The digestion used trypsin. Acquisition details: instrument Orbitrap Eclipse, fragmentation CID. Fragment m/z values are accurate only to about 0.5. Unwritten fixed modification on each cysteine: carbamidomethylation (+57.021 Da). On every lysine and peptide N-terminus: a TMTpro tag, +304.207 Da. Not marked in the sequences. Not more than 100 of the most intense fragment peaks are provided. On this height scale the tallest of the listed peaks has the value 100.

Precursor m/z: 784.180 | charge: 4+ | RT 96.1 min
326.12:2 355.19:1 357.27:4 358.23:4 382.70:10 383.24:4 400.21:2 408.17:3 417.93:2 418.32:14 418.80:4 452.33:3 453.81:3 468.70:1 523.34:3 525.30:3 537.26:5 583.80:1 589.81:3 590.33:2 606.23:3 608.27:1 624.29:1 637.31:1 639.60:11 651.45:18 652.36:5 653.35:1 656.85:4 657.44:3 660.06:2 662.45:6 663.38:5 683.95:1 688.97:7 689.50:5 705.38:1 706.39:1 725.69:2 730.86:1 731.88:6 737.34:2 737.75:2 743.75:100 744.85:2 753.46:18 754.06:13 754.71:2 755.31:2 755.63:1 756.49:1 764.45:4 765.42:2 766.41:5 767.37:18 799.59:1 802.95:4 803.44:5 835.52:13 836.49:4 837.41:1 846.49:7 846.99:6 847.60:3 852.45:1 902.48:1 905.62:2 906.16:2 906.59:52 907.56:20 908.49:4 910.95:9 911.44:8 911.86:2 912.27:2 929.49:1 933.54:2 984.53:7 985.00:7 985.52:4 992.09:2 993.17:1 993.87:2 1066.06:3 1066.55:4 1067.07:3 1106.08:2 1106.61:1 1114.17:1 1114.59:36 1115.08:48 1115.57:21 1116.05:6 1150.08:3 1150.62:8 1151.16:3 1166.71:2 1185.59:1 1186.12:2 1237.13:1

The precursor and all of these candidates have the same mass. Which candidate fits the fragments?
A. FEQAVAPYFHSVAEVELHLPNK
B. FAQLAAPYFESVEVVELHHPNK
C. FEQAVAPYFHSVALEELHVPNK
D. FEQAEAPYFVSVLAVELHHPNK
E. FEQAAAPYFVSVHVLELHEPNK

Answer: B
Matched b and y ions per candidate: 5 for A, 28 for B, 3 for C, 10 for D and 7 for E.

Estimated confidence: very strong
Marked peaks: y16^3 743.75, b6 906.59, y16^2 1115.08, b6 isotope 907.56, b3 651.45, y17^3 767.37, y10^2 753.46, b5^2 418.32, b5 835.52, y8^2 639.60, b4^2 382.70, y13^2 910.95, y12^2 846.49, y14^2 984.53, y3 662.45, b3 isotope 652.36, y11^2 802.95, b5 isotope 836.49, b4 764.45, y15^2 1066.06, b1 452.33, b2 523.34, b8 1166.71